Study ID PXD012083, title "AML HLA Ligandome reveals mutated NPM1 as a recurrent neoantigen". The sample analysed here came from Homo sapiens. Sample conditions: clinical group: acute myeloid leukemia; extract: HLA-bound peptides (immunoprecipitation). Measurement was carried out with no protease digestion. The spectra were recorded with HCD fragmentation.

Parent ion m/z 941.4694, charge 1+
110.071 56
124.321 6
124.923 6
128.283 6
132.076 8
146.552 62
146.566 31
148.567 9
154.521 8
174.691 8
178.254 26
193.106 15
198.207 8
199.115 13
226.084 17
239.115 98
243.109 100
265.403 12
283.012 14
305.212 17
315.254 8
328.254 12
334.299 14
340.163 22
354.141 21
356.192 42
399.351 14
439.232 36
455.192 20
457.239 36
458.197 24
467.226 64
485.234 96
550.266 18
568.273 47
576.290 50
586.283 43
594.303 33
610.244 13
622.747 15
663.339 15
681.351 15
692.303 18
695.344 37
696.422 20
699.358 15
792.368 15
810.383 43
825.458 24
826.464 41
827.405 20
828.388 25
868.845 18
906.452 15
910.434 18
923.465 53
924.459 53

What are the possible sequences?
  NQLTHTDL (99%)

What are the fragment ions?
b2 at 243.109 | int. TH at 239.115 | y4 at 485.234 | y4-H2O at 467.226 | immonium H at 110.071 | p-H2O at 923.465 | b5-H2O at 576.290 | y5-H2O at 568.273 | y5 at 586.283 | b3 at 356.192 | b6 at 695.344 | b4 at 457.239 | b4-H2O at 439.232 | b5 at 594.303 | int. THT at 340.163 | int. HTD at 354.141 | b7-H2O at 792.368 | y6-H2O at 681.351

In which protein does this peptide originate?
Dual specificity protein kinase CLK3 (CLK3, P49761), residues 277 to 284.

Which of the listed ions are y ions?
y4 and y5.